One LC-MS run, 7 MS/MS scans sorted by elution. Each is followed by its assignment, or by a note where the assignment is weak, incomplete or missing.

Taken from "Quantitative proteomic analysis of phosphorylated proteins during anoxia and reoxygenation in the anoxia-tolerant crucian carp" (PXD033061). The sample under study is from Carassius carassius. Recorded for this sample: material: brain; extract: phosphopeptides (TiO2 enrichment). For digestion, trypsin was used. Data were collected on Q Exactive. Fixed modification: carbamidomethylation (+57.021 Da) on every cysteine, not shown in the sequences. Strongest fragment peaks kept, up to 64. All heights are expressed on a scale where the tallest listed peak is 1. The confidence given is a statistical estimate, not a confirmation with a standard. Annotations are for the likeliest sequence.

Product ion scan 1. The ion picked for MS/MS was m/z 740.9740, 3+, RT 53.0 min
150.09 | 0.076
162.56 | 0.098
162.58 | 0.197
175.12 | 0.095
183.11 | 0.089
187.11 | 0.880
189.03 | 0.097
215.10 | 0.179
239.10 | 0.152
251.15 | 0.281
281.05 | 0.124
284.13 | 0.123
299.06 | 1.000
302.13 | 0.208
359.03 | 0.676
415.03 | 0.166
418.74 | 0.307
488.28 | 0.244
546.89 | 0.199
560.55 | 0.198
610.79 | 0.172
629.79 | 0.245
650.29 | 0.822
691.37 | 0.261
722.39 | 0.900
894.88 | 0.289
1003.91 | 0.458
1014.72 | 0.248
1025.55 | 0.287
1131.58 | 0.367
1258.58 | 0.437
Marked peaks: 175.12 [y1] | 187.11 [a2] | 215.10 [b2] | 284.13 [b3-18] | 302.13 [b3] | 488.28 [y4] | 629.79 [y11(2+)] | 722.39 [y6] | 894.88 [y16(2+)] | 1003.91 [y18(2+)] | 1258.58 [y11]
Peptide: DVSMDGDDQGSDYNPHEALR (probable, 90%)
Stretches of unproven order: D1-V2, D5-Q9, G10-N14, P15-H16, E17-L19

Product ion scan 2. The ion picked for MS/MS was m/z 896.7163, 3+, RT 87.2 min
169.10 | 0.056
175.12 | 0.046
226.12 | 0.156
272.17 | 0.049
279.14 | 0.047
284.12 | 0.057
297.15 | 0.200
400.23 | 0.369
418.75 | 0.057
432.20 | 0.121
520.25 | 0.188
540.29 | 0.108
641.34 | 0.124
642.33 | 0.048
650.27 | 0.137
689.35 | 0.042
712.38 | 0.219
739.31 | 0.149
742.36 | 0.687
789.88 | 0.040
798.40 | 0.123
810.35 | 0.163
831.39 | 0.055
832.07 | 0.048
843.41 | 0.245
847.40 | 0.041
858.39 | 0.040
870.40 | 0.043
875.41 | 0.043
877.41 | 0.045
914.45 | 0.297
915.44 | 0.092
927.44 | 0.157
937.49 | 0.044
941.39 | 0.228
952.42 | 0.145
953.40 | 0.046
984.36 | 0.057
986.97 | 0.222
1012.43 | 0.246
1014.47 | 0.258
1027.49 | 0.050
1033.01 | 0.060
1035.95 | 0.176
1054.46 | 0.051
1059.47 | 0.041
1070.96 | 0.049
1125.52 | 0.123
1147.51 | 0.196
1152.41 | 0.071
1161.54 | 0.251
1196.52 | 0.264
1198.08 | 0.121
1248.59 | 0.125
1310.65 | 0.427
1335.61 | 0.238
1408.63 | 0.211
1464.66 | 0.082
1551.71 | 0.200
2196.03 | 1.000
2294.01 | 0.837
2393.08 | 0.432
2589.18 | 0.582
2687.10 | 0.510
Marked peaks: 169.10 [b2] | 175.12 [y1] | 226.12 [internal-PQ] | 279.14 [b3-18] | 284.12 [y4(2+)] | 297.15 [b3] | 400.23 [y3] | 520.25 [b6-98] | 540.29 [y5-98] | 641.34 [y6-98] | 712.38 [y7-98] | 739.31 [y6] | 789.88 [b15-98(2+)] | 810.35 [y7] | 843.41 [y8-98] | 914.45 [y9-98] | 941.39 [y8] | 986.97 [y18-98(2+)] | 1012.43 [y9] | 1035.95 [y18(2+)] | 1054.46 [b10-98] | 1125.52 [y10] | 1147.51 [y21-98(2+)] | 1152.41 [b10] | 1310.65 [y13-98] | 1408.63 [y13] | 2294.01 [y21-98]
Peptide: APQPGS[Phospho]PNYCKPDALAMATAS[Phospho]PQR (confident, 98%)
Stretches of unproven order: A1-P2, P4-S6, P7-C10, P12-A14, T19-A20, P22-Q23

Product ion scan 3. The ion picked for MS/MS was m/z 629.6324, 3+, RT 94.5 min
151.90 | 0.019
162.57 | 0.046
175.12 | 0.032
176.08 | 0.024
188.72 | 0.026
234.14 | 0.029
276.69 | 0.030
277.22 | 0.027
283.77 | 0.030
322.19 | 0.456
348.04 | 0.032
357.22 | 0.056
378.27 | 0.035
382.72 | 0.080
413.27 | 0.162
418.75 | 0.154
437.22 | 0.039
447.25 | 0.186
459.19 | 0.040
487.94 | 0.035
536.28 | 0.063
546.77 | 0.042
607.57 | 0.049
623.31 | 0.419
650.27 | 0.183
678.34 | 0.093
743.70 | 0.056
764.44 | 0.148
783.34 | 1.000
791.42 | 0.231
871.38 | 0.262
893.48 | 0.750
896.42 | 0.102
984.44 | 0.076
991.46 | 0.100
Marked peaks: 175.12 [y1] | 322.19 [y2] | 357.22 [b3] | 382.72 [b7-98(2+)] | 437.22 [y3] | 447.25 [b8-98(2+)] | 536.28 [y4] | 623.31 [y5] | 764.44 [b7-98] | 783.34 [y6] | 893.48 [b8-98] | 896.42 [y7] | 991.46 [b8]
Peptide: LSRPLS[Phospho]QEICSVDFR (probable, 95%) / LS[Phospho]RPLSQEICSVDFR (unlikely, 5%)
Same sequence; the site is what is uncertain.
Stretches of unproven order: L1-R3, P4-E8

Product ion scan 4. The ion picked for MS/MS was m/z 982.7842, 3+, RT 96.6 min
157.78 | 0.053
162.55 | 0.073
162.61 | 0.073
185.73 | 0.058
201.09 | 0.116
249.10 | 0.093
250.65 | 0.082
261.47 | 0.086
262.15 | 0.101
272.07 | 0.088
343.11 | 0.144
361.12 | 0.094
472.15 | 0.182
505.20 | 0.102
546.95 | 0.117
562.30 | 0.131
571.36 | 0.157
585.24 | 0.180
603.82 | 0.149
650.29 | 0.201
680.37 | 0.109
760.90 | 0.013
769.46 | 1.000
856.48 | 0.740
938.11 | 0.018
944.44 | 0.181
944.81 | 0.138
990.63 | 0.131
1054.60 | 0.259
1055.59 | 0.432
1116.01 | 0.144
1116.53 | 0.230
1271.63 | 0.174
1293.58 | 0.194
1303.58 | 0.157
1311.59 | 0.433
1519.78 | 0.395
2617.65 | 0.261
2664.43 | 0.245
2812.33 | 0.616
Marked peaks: 201.09 [internal-AE] | 262.15 [y2] | 272.07 [b2-18] | 343.11 [b3-18] | 361.12 [b3] | 472.15 [b4-18] | 562.30 [y11-98(2+)] | 571.36 [y5] | 585.24 [b5-18] | 769.46 [y7] | 856.48 [y8] | 1054.60 [y10] | 1116.01 [y20(2+)] | 1293.58 [b11-18] | 1311.59 [b11]
Peptide: ECAEILLQHGCPSETS[Phospho]PTSPTPVLSR (likely, 80%) / ECAEILLQHGCPSET[Phospho]SPTSPTPVLSR (unlikely, 5%)
Same sequence; the site is what is uncertain.

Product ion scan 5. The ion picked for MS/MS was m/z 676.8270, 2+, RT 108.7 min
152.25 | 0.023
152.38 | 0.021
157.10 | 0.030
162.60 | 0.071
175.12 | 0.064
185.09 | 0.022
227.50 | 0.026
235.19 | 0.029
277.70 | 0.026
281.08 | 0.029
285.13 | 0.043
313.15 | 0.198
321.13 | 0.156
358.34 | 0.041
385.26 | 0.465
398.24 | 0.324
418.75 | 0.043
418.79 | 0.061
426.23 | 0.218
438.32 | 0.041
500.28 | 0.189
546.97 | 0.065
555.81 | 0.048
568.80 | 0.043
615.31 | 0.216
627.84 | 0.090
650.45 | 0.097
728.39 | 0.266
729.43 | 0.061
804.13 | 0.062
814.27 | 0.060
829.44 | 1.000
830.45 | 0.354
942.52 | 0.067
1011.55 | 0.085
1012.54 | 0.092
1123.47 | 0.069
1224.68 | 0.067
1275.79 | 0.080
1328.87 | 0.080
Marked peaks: 157.10 [internal-GV] | 175.12 [y1] | 313.15 [b4-98] | 385.26 [y3] | 426.23 [b5-98] | 500.28 [y4] | 555.81 [y10-98(2+)] | 615.31 [y5] | 627.84 [parent-98(2+)] | 728.39 [y6] | 829.44 [y7] | 942.52 [y8] | 1011.55 [y9-98]
Peptide: SGVS[Phospho]ITIDDPIR (confident, 99%)
Stretches of unproven order: S1-S4, P10-I11

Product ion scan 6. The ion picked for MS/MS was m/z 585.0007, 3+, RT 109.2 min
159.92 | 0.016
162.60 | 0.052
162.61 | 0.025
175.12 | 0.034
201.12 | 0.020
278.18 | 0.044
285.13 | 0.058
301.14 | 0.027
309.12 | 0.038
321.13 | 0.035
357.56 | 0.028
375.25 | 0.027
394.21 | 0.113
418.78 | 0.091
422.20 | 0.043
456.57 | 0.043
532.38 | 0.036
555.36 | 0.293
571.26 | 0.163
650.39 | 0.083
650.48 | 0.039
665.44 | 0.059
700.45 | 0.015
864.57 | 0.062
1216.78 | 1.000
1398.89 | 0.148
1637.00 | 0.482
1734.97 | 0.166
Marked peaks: 175.12 [y1] | 278.18 [y5(2+)] | 555.36 [y5] | 665.44 [y12(2+)] | 864.57 [y8] | 1216.78 [y11] | 1398.89 [y13-98]
Peptide: QQS[Phospho]LPVRPVIPLVAR (probable, 90%)
Stretches of unproven order: Q1-S3, P5-R7, P8-I10, P11-A14

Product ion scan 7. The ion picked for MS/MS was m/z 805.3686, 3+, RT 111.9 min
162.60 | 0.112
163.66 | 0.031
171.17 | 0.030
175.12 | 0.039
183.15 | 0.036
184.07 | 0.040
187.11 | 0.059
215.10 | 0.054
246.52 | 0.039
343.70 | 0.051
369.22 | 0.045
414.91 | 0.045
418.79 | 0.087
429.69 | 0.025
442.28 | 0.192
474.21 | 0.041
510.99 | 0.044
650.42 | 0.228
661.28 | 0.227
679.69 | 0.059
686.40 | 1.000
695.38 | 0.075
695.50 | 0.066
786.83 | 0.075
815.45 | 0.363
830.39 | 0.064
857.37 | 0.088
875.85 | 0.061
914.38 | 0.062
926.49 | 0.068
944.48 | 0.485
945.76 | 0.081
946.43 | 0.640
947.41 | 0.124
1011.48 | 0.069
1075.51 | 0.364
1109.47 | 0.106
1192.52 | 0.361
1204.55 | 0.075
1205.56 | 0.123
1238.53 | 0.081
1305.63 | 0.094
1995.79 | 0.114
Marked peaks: 175.12 [y1] | 187.11 [internal-VS] | 215.10 [internal-DV] | 343.70 [y6(2+)] | 442.28 [y4] | 661.28 [b11-18(2+)] | 686.40 [y6] | 815.45 [y7] | 857.37 [b7-18] | 926.49 [y8-18] | 944.48 [y8] | 946.43 [b8] | 1011.48 [b9-98] | 1075.51 [y9] | 1109.47 [b9] | 1192.52 [b10-18] | 1204.55 [y10] | 1305.63 [y11]
Peptide: RHS[Phospho]DVSLAYTEMEEPFGPLR (possible, 60%) / RHSDVS[Phospho]LAYTEMEEPFGPLR (unlikely, 30%)
Same sequence; the site is what is uncertain.